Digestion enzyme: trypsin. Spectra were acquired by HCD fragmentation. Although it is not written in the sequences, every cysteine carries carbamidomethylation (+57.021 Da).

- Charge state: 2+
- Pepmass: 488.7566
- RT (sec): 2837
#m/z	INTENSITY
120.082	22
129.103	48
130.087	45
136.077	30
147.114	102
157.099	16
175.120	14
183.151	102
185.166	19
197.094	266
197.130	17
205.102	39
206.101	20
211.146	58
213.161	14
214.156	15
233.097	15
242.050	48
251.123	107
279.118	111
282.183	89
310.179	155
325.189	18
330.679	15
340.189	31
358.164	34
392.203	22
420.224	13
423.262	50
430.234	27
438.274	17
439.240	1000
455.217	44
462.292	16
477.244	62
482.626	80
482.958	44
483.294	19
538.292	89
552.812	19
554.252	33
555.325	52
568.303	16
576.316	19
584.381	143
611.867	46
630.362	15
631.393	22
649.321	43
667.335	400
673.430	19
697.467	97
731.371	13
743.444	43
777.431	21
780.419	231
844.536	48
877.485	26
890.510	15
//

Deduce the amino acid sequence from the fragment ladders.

The precursor sits at m/z 488.7566 with charge 2+, so the neutral mass is 975.499 Da.

y fragments, read from the C-terminus, starting with one water and one proton (19.018):
y1 147.114: +128.096 = K
y3 423.262: +276.148 = a gap that fits L/I + Y (order open)
y4 538.292: +115.030 = D
y6 780.419: +242.127 = a gap that fits E + L/I, or K + N (order open)
How far from the last y ion to MH+? 196.09 = an open gap

b-ion ladder, read starting at the N-terminus, from a single proton (1.007):
b? 197.094: +196.087 = an open gap
b? 310.179: +113.085 = L/I
b? 554.252: +244.073 = a gap that fits D + E, or M(+15.99) + P (order open)
b? 667.335: +113.083 = L/I
From the final b ion to the whole peptide (MH+ minus water): 291.16 = a gap that fits K + Y (order open)

The complement of y 538.292 lies 129.04 from b 310.179: E
The complement of y 147.114 lies 163.06 from b 667.335: Y

So far the sequence reads [196.087]LEDLYK, with masses in place of the unread parts. L = Leu or Ile.

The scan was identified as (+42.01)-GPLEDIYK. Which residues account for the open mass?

196.087 = (+42.01)-GP (calculated 196.085)
Total: 975.491 Da calculated, 975.499 Da from the precursor.

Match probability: 99%
Peak annotations:
147.114: y1
423.262: y3
538.292: y4
780.419: y6
439.240: y7^2
197.094: b2
310.179: b3
554.252: b5
667.335: b6
129.103: y1-H2O
130.087: y1-NH3
430.234: y7-H2O^2
649.321: b6-H2O
282.183: a3
183.151: internal PL-CO
211.146: internal PL
340.189: internal PLE
358.164: internal LED
455.217: internal PLED
568.303: internal PLEDI
731.371: internal PLEDIY
136.077: imm(Y)